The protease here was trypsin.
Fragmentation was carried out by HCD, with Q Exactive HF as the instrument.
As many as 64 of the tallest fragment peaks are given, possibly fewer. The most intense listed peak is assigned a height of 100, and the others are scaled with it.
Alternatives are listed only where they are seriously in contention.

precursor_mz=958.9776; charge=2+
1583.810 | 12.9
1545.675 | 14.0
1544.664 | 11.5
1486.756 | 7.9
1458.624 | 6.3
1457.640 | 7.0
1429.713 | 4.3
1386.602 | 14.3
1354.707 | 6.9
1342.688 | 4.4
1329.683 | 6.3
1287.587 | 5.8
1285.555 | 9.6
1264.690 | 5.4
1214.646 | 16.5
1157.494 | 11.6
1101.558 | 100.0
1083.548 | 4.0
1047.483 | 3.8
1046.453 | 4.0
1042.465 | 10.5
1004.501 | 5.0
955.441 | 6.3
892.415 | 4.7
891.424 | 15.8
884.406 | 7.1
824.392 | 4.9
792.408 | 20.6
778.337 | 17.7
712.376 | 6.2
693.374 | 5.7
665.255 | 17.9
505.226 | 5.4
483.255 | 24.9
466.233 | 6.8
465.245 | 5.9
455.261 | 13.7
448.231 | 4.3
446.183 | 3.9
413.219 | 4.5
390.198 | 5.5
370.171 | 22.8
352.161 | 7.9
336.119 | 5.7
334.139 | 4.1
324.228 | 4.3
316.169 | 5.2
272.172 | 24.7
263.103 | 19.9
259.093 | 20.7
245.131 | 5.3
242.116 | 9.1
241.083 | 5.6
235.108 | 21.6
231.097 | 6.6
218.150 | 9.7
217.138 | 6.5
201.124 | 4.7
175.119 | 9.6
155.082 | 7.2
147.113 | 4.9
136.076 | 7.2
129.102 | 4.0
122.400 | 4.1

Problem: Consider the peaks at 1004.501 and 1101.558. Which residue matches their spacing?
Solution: The gap amounts to 97.057; the matching residue is proline (P) at residue mass 97.053.

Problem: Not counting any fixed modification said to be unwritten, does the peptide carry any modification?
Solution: Yes, record carbamidomethylation on C13.

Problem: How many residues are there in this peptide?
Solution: Its length is 18 residues.

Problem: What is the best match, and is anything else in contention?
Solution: DFAPGSQLPILLC[Carbamidomethyl]DGDAK, 0.99

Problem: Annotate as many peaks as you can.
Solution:
y1 147.113
y2 218.150
y4 390.198
y5 505.226
y6 665.255
y7 778.337
y8 891.424
y9 1004.501
y10 1101.558
y11 1214.646
y12 1342.688
y14 1486.756
y15 1583.810
y15++ 792.408
b2 263.103
b3 334.139
y1-H2O 129.102
y2-NH3 201.124
y10-H2O 1083.548
a2 235.108
int PG 155.082
int PGS 242.116
int LPI 324.228
int PGSQ 370.171
int PGSQL 483.255

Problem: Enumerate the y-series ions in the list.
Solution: y1, y2, y4, y5, y6, y7, y8, y9, y10, y11, y12, y14 and y15.